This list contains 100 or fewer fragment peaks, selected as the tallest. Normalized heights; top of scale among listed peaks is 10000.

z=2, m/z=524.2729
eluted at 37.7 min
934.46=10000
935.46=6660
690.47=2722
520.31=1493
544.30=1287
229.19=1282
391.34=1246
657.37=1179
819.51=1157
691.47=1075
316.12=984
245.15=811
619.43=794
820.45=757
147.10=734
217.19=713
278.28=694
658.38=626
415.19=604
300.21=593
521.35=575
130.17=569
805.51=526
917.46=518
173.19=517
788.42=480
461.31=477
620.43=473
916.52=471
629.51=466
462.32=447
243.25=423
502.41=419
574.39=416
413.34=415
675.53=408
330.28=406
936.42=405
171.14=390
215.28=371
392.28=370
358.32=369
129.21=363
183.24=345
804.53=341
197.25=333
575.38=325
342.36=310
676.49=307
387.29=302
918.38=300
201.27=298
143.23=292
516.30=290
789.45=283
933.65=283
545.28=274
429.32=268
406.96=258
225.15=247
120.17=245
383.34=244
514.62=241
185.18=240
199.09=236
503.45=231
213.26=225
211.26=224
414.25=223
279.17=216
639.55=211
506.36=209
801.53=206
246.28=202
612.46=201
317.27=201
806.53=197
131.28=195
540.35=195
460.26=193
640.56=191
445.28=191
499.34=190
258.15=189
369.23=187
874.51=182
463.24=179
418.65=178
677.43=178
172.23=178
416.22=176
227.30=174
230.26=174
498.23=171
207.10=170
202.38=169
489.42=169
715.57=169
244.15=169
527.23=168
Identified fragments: 129.21 is y(1)-H2O, 130.17 is y(1)-NH3, 147.10 is y(1), 201.27 is a(2), 211.26 is b(2)-H2O, 229.19 is b(2), 278.28 is y(2), 330.28 is a(3), 358.32 is b(3), 391.34 is y(3), 392.28 is y(3) 13C, 429.32 is b(4), 502.41 is y(4)-H2O, 520.31 is y(4), 521.35 is y(4) 13C, 619.43 is y(5), 657.37 is b(6), 658.38 is b(6) 13C, 690.47 is y(6), 691.47 is y(6) 13C, 801.53 is y(7)-H2O, 819.51 is y(7), 820.45 is y(7) 13C, 916.52 is y(8)-H2O, 917.46 is y(8)-NH3, 918.38 is y(8)-NH3 13C, 934.46 is y(8), 935.46 is y(8) 13C
ID: IN[+0.9840]EAVELMK
Posterior probability: 99%
Other candidates: none close
PTMs: deamidation on N2
Elemental formula: C45H78N10O16S
Monoisotopic mass: 1046.5318 Da
Mass error: -0.5 ppm
Matched intensity: 61%
Bond coverage: 8 of 8
Protein: Alcohol dehydrogenase 6 (ADH6, P28332)
Organism: Homo sapiens

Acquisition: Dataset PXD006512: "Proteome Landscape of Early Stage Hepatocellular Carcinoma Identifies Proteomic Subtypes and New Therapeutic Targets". Derived from Homo sapiens. The proteins underwent trypsin digestion. Instrument: Orbitrap Fusion, HCD. Fragment tolerance: 0.5 m/z.